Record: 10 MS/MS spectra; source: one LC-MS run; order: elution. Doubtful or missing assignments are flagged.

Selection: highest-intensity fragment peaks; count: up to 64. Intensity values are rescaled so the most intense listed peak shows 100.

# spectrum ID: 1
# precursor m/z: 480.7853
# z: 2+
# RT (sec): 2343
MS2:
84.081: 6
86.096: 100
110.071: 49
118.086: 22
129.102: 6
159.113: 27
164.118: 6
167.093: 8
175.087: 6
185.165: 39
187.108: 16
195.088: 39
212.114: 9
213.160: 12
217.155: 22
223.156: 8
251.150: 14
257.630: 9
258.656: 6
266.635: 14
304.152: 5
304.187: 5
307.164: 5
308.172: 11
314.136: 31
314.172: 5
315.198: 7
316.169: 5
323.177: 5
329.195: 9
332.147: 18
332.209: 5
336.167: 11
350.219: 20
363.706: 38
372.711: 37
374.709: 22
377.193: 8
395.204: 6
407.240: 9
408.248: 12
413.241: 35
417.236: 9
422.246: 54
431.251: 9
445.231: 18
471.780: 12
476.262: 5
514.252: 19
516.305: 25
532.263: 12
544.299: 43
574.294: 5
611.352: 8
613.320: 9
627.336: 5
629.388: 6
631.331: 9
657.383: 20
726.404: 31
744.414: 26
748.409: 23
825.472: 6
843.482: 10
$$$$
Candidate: VLHGHISVV
Match confidence: 99%
Not ruled out: n/a
Chemical formula: C44H73N13O11 | Calculated mass: 959.5553 Da
Ion assignments:
86.096  immonium L/I
422.246  b8^2
110.071  immonium H
544.299  b5
195.088  internal-HG
185.165  a2
363.706  b7-18^2
372.711  b7^2
413.241  b8-18^2
726.404  b7-18
159.113  internal-SV-28
744.414  b7
516.305  a5
748.409  y7
374.709  y7^2
217.155  y2
118.086  y1
350.219  b3
657.383  b6
445.231  internal-LHGH
332.147  internal-HGH
187.108  internal-SV
251.150  internal-LH
471.780  prec-18^2
213.160  b2
308.172  internal-LHG
843.482  b8
407.240  b4
431.251  y8^2
329.195  b6^2
223.156  internal-LH-28
167.093  internal-HG-28
611.352  y6
825.472  b8-18
395.204  internal-GHIS
629.388  a6
304.187  y3
332.209  b3-18

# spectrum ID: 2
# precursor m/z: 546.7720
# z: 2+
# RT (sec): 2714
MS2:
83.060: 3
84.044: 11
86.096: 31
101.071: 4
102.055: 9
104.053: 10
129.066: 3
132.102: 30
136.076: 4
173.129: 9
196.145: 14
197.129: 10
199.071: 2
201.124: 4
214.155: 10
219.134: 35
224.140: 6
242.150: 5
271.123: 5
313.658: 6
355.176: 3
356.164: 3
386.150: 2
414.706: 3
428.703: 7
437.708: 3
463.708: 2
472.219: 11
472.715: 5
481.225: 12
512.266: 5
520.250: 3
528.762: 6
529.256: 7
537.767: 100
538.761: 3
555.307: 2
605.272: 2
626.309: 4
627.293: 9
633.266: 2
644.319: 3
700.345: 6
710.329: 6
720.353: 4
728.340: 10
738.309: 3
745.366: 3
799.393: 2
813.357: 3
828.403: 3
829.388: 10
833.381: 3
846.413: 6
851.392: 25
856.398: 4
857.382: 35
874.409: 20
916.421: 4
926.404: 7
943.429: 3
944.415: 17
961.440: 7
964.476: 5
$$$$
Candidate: QLMRDTESL
Match confidence: 99%
Not ruled out: n/a
Chemical formula: C44H77N13O17S | Calculated mass: 1091.5281 Da
Ion assignments:
537.767  prec-18^2
857.382  b7-17
219.134  y2
86.096  immonium L/I
132.102  y1
851.392  y7
874.409  b7
944.415  b8-17
481.225  b8^2
84.044  immonium E-18
472.219  b8-18^2
728.340  b6-17
214.155  a2
104.053  immonium M
627.293  b5-17
102.055  immonium E
961.440  b8
428.703  b7-18^2
313.658  b5-18^2
224.140  b2-18
846.413  a7
472.715  b8-17^2
242.150  b2
964.476  y8
512.266  b4-17
856.398  b7-18
720.353  y6
101.071  a1
201.124  y2-18
626.309  b5-18
943.429  b8-18
644.319  b5
356.164  b3-17
745.366  b6
355.176  b3-18
437.708  b7^2
833.381  y7-18

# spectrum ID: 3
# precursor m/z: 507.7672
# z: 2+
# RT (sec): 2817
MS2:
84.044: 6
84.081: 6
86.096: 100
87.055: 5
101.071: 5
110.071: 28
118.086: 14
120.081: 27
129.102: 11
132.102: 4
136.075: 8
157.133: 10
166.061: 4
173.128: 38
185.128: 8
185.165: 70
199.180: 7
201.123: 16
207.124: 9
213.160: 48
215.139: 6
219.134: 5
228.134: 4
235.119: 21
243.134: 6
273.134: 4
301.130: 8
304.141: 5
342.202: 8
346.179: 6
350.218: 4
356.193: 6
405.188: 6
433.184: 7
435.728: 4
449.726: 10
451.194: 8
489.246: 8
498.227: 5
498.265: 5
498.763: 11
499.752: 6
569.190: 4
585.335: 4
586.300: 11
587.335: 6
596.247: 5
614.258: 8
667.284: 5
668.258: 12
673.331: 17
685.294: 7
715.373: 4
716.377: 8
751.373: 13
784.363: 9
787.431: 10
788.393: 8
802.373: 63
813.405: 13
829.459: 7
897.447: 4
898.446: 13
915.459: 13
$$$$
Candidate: VLESPHYAV
Match confidence: 99%
Not ruled out: n/a
Chemical formula: C47H71N11O14 | Calculated mass: 1013.5182 Da
Ion assignments:
86.096  immonium L/I
185.165  a2
802.373  y7
213.160  b2
110.071  immonium H
235.119  internal-PH
673.331  y6
118.086  y1
915.459  y8
586.300  y5
498.763  prec-18^2
784.363  y7-18
207.124  internal-PH-28
136.075  immonium Y
342.202  b3
451.194  internal-ESPH
489.246  y4
301.130  internal-HY
215.139  internal-LE-28
243.134  internal-LE
84.044  immonium E-18
273.134  internal-HY-28
897.447  b8

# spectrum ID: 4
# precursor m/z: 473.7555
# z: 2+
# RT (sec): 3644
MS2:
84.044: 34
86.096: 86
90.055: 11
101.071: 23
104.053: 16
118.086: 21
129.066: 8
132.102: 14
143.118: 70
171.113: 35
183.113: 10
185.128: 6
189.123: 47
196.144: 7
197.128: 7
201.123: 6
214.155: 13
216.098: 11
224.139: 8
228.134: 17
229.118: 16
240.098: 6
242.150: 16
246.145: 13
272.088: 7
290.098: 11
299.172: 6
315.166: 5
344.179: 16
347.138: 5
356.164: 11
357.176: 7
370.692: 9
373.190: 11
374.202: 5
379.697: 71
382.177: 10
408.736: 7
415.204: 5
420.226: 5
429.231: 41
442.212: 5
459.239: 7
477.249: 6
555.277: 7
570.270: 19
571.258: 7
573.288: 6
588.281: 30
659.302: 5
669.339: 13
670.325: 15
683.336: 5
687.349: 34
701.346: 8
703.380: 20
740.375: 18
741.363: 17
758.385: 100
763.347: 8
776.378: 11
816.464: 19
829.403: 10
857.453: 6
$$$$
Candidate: QLMSQVAVA
Match confidence: 99%
Not ruled out: n/a
Chemical formula: C40H71N11O13S | Calculated mass: 945.4954 Da
Ion assignments:
758.385  b7
86.096  immonium L/I
189.123  y2
687.349  b6
84.044  immonium Q-17
588.281  b5
101.071  a1
570.270  b5-18
740.375  b7-18
228.134  internal-QV
741.363  b7-17
242.150  b2
104.053  immonium M
670.325  b6-17
669.339  b6-18
214.155  a2
356.164  b3-17
373.190  b3
216.098  internal-SQ
90.055  y1
224.139  b2-18
571.258  b5-17
299.172  internal-QVA
857.453  b8
347.138  internal-MSQ
315.166  internal-SQV
442.212  b4-18
Looks chimeric with: GLSSDLQQV, charge 2, m/z 473.75; its peaks: y1 118.086, b2 171.113, y2 246.145, y3 374.202, b6 573.288, b7 701.346, y7 776.378, b8 829.403

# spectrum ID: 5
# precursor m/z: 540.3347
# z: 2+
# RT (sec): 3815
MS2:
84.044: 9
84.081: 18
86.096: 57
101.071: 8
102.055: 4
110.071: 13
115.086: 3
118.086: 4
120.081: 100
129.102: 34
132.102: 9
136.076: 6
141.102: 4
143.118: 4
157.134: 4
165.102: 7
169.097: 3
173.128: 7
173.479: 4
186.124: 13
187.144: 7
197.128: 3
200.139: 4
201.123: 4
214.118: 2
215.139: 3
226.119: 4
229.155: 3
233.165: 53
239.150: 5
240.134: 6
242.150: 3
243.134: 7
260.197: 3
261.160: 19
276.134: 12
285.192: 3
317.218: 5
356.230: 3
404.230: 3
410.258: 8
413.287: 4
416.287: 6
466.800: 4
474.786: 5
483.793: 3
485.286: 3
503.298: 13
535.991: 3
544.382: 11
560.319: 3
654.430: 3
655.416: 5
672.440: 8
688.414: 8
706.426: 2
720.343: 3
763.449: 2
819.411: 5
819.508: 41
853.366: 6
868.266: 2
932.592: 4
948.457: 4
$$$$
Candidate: FLFQKVGKL
Match confidence: 50%
Not ruled out: FIFQKVGKL - 50%
The sequence fits with Ile and with Leu.
Ion assignments (first sequence):
120.081  immonium F
86.096  immonium L/I
233.165  a2
819.508  y7
261.160  b2
84.081  immonium K-17
186.124  internal-GK
503.298  internal-FQKV
276.134  internal-FQ
544.382  y5
84.044  immonium Q-17
132.102  y1
410.258  y7^2
672.440  y6
101.071  immonium Q
416.287  y4
655.416  y6-17
474.786  b8^2
317.218  y3
466.800  y8^2
413.287  internal-KVGK
932.592  y8
404.230  internal-FQK
260.197  y2
356.230  internal-QKV
285.192  internal-KVG
763.449  b6

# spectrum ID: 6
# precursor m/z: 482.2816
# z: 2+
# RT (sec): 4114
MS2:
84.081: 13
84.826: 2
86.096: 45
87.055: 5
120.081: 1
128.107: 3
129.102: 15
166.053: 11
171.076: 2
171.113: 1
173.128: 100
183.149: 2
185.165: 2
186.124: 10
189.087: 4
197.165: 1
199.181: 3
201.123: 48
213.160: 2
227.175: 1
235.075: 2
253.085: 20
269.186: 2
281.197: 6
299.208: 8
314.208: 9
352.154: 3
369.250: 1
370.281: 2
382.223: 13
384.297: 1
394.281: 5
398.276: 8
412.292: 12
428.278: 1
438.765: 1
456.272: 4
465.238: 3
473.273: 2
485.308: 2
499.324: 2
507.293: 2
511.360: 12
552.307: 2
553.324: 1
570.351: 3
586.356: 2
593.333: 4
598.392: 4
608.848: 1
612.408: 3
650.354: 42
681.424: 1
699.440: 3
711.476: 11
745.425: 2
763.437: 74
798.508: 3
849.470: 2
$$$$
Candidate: SLLGKLVSM[Oxidation]
Match confidence: 99%
Not ruled out: n/a
Chemical formula: C42H78N10O13S | Calculated mass: 962.5471 Da
Ion assignments:
173.128  a2
763.437  y7
201.123  b2
86.096  immonium L/I
650.354  y6
253.085  y2
84.081  immonium K-17
382.223  y7^2
412.292  internal-LLGK
711.476  b7
166.053  y1
186.124  internal-GK
314.208  b3
299.208  internal-LGK
398.276  internal-GKLV
189.087  y2-64
593.333  y5
699.440  y7-64
465.238  y4
352.154  y3
798.508  b8
612.408  b6
199.181  internal-LL-28
586.356  y6-64
235.075  y2-18
473.273  prec-18^2
745.425  y7-18
213.160  internal-LV
499.324  b5
185.165  internal-LV-28
227.175  internal-LL
438.765  y8^2
171.113  internal-LG

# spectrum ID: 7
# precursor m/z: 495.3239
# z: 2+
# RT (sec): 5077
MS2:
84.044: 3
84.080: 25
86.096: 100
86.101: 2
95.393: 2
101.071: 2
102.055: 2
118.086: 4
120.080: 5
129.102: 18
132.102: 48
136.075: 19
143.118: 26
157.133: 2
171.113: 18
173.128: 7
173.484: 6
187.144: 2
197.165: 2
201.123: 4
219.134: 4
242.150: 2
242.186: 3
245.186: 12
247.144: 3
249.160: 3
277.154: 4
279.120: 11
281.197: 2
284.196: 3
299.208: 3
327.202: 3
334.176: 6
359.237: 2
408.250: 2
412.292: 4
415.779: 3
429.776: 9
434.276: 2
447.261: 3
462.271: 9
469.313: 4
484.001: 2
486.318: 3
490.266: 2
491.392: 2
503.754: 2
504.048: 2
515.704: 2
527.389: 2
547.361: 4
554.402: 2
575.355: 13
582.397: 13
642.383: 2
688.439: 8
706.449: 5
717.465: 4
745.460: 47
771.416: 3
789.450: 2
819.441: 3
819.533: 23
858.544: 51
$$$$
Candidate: AVLKGLYLL
Match confidence: 99%
Not ruled out: n/a
Chemical formula: C49H84N10O11 | Calculated mass: 988.6321 Da
Ion assignments:
86.096  immonium L/I
858.544  b8
132.102  y1
745.460  b7
143.118  a2
84.080  immonium K-17
819.533  y7
136.075  immonium Y
171.113  b2
582.397  b6
245.186  y2
429.776  b8^2
462.271  internal-KGLY
334.176  internal-GLY
706.449  y6
717.465  a7
469.313  b5
412.292  b4
277.154  internal-LY
284.196  b3
447.261  internal-GLYL
299.208  internal-LKG
242.186  internal-LK
249.160  internal-LY-28
486.318  prec-18^2
554.402  a6
408.250  y3

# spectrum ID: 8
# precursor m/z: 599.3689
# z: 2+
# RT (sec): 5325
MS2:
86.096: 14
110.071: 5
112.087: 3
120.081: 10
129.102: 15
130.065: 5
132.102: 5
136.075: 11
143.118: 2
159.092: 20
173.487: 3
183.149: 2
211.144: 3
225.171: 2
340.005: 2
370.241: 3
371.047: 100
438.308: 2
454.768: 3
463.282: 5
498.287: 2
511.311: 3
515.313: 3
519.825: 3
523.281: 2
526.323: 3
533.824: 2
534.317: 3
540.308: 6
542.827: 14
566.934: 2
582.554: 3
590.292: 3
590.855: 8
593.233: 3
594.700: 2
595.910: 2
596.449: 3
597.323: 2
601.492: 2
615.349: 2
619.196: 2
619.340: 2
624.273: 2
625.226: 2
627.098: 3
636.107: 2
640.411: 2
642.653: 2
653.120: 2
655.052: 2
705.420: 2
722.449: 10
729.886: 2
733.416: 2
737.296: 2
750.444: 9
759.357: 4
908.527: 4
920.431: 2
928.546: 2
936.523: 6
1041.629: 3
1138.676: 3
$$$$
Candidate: none found

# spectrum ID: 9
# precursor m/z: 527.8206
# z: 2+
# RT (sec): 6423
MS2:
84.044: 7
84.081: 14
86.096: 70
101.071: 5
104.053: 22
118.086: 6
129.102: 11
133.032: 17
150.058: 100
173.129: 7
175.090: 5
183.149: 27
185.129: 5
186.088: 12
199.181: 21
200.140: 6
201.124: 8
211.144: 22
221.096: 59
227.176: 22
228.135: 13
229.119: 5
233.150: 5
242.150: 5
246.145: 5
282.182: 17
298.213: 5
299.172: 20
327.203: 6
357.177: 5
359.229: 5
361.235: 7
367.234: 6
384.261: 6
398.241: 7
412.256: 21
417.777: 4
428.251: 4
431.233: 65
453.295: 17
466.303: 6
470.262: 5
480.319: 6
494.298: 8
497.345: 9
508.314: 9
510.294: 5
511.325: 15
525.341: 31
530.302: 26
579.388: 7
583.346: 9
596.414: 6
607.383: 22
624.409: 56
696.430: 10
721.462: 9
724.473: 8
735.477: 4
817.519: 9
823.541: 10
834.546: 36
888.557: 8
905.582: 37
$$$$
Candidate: LLANIVPIAM
Match confidence: 99%
Not ruled out: n/a
Chemical formula: C49H87N11O12S | Calculated mass: 1053.6256 Da
Ion assignments:
150.058  y1
86.096  immonium L/I
431.233  y4
221.096  y2
624.409  b6
905.582  b9
834.546  b8
525.341  b5
183.149  internal-PI-28
530.302  y5
607.383  b6-17
211.144  internal-PI
104.053  immonium M
227.176  b2
412.256  b4
199.181  a2
299.172  internal-LAN
282.182  internal-PIA
228.135  internal-NI
186.088  internal-AN
508.314  b5-17
721.462  b7
497.345  a5
817.519  b8-17
888.557  b9-17
398.241  internal-ANIV
384.261  a4
200.140  internal-NI-28
596.414  a6
327.203  internal-NIV
185.129  internal-LA
298.213  b3
Looks chimeric with: LLQDIILQV, charge 2, m/z 527.83; its peaks: y1 118.086, y2 246.145, y3 359.229, b4 470.262, b5 583.346, b6 696.430

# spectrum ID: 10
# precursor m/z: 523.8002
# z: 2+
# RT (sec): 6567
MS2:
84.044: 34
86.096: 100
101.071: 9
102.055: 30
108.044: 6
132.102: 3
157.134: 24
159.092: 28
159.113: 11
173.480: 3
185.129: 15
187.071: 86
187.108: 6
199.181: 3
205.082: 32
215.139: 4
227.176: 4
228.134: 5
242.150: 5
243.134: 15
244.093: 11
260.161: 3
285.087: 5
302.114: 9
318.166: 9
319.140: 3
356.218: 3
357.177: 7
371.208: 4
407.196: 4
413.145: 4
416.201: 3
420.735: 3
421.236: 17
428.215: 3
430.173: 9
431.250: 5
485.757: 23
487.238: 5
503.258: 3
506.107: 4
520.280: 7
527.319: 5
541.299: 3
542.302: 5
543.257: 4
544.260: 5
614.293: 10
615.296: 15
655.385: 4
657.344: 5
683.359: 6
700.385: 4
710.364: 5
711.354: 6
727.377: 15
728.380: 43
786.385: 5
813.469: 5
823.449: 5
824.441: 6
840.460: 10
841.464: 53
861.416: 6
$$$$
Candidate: SVINILM[Oxidation]QL
Match confidence: 99%
Not ruled out: n/a
Chemical formula: C46H83N11O14S | Calculated mass: 1045.5842 Da
Ion assignments:
86.096  immonium L/I
84.044  immonium Q-17
243.134  y2-17
159.113  a2
101.071  immonium Q
520.280  y4
187.108  b2
242.150  y2-18
527.319  b5
407.196  y3
132.102  y1
503.258  y4-17
260.161  y2
Looks chimeric with: ALWDQLLEG, charge 2, m/z 522.77; its peaks: b2 185.129, y2 205.082, y3 318.166, b3 371.208, y4 431.250, b5 614.293, b6 727.377, b7 840.460

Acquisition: The sample analysed here came from Homo sapiens. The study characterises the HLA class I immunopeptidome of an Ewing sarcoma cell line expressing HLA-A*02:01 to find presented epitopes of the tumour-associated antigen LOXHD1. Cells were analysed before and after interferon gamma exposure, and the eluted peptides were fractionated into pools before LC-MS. Sample conditions: run type: fraction series; strain: SK-N-MC expressing HLA-A*02:01; material: cells; health: Ewing sarcoma; treatment: interferon gamma; dose: 100 IU/mL; time: 24 h; extract: HLA class I peptides (bb7.2 immunoprecipitation); fraction: 6. Digestion enzyme: none used. The instrument in this experiment was Orbitrap Fusion; ions were fragmented by HCD.